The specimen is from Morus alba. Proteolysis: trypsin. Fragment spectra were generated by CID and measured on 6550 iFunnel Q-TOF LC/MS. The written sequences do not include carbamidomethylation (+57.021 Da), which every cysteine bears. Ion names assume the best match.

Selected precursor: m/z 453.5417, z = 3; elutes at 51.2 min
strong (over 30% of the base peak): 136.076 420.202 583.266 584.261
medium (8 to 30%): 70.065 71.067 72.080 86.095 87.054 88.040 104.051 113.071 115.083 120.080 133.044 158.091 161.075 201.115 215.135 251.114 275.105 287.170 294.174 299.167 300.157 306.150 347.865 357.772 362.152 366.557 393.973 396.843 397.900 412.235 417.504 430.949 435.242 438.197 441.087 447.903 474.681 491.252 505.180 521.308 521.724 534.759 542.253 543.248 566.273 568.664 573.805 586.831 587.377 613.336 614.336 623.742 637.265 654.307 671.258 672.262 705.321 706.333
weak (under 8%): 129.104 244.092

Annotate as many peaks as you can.
86.095	L/I immonium
104.051	M immonium
136.076	Y immonium
158.091	a2
299.167	b3
420.202	y3
521.724	y8-H2O²⁺
542.253	b5
583.266	y4
637.265	y5-NH3
654.307	y5
705.321	b6

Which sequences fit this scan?
1. NALENYAYNMR	95%

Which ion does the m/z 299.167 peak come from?
At m/z 299.167 the ion is b3, which denotes the first 3 residues (NAL), charge 1+.

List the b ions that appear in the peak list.
b3, b5 and b6.